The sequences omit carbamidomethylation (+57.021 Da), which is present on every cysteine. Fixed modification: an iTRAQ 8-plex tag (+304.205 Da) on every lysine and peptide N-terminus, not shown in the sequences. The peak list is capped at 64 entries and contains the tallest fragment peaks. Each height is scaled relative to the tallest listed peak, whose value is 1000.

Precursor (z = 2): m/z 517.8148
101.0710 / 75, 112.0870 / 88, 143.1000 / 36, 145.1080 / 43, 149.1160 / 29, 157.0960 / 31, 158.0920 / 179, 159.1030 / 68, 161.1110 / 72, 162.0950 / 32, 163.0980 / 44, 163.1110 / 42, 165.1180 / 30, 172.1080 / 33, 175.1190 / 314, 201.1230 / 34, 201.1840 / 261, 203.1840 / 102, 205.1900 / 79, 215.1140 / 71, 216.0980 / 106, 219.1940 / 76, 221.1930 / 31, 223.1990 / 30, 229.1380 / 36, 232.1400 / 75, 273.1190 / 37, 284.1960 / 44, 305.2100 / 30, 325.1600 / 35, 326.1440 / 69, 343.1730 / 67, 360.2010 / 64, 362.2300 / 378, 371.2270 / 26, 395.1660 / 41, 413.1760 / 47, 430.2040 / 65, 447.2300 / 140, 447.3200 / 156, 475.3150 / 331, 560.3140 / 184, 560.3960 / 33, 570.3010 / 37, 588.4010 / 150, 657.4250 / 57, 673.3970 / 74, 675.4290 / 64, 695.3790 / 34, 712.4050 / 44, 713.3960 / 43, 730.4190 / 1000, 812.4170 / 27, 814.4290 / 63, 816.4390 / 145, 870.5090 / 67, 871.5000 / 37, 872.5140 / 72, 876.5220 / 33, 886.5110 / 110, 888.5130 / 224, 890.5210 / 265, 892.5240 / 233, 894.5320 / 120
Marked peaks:
imm(Q)	101.0710
imm(R-NH3)	112.0870
y1-NH3	158.0920
y1	175.1190
y2-NH3	215.1140
y2	232.1400
internal SQG	273.1190
tag ion	305.2100
y3-NH3	343.1730
y3	360.2010
b1	362.2300
y4-NH3	430.2040
y4	447.2300
a2	447.3200
b2	475.3150
y5	560.3140
b3	588.4010
b4-H2O	657.4250
y6	673.3970
b4	675.4290
Peptide call: GILSQGR, confident, 99%
Modified residues: only the fixed ones
Molecular formula: C37[13C]7H79N14[15N]O13
Calculated monoisotopic mass: 1033.6187 Da
Bond coverage: 6 of 6
Protein match: Peptidase C14 caspase domain-containing protein (PTTT1_LOCUS21408, A0A8J9T2N6)
Position in protein: 80-86
Residues whose order the peaks leave open: none

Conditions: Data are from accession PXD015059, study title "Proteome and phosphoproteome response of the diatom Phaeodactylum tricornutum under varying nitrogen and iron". The biological material was derived from Phaeodactylum tricornutum. Recorded for this sample: material: cells. For digestion, trypsin was used. Mass spectrometer: LTQ Orbitrap Velos.